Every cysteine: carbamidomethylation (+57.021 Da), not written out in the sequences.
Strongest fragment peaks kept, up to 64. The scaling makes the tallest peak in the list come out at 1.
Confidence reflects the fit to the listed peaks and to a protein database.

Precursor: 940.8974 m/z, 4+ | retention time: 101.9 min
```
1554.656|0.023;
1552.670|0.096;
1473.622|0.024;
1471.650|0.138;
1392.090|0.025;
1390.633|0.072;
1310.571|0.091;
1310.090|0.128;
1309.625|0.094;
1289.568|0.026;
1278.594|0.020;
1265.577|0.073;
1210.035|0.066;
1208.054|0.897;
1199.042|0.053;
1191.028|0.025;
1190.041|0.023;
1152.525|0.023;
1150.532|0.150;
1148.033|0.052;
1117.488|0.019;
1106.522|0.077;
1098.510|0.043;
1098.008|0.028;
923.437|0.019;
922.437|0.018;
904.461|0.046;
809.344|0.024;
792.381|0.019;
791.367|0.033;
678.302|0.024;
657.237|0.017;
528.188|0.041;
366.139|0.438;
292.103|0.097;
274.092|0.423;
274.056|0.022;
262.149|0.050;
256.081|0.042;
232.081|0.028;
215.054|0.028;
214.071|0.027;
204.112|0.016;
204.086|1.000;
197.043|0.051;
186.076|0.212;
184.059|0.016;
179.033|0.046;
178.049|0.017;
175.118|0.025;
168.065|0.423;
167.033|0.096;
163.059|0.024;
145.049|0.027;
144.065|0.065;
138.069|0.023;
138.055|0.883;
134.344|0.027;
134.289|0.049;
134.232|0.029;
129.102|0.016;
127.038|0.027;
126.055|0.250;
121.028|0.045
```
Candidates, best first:
* YRGTAGNALMDGASQLMGEN(HexNAc3Hex4NeuAc1)R 0.90
Precursor error: -0.1 ppm
Intensity explained: 73%
From protein: Fibrinogen beta chain (FGB, P02675)
Residues: 375-395
Taxon: Homo sapiens
Order not fixed by the main ion series: Y1-A8, M10-D11, G12-A13, S14-N20
Peaks accounted for: 138.06: HexNAc fragment, 144.07: HexNAc fragment, 168.07: HexNAc-2H2O, 175.12: y1, 186.08: HexNAc-H2O, 204.09: HexNAc, 274.09: NeuAc-H2O, 292.10: NeuAc, 366.14: HexHexNAc, 528.19: Hex2HexNAc, 657.24: HexHexNAcNeuAc, 791.37: b8, 904.46: b9, 1106.52: Y0(2+), 1150.53: b11, 1208.05: Y1(2+), 1278.59: b13, 1390.63: Y3(2+), 1471.65: Y4(2+), 1552.67: Y5(2+)

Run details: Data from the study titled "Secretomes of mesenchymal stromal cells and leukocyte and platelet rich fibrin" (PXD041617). In terms of species, the sample is from Homo sapiens. The sample: material: L-PRF conditioned medium; extract: conditioned medium, 3 kDa ultrafiltration. Proteins were digested with trypsin. Instrument and fragmentation method: LTQ Orbitrap Elite, HCD.